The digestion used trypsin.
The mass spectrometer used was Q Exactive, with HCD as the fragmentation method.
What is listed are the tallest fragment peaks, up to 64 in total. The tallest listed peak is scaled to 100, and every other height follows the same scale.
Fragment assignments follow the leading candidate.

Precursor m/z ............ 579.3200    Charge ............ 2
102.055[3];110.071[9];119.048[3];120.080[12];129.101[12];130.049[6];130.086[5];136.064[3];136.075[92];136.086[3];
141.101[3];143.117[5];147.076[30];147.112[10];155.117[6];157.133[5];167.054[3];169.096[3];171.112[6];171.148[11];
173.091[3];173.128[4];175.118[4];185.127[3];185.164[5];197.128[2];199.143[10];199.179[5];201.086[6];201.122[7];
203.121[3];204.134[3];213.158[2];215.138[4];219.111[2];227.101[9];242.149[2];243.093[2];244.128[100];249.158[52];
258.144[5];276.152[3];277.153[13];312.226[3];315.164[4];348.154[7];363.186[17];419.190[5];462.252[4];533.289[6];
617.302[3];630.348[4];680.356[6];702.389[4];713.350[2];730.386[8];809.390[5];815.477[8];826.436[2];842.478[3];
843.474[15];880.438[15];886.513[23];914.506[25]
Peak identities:
147.076,y1
244.128,y2
315.164,y3
617.302,b5
730.386,b6
843.474,b7
914.506,b8
130.049,y1-NH3
227.101,y2-NH3
826.436,b7-NH3
702.389,a6
815.477,a7
886.513,a8
102.055,imm(E)
Candidates, best first: {"RVEMTILAPQ": 0.99}
Elemental formula: C50H88N14O15S
Share of listed intensity explained: 37%
Backbone bonds with an ion: 5 of 9
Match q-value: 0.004
Observed mass: 1156.625 Da
Peptide ends: one end was not made by the enzyme
Order not shown by the fragments: R1-T5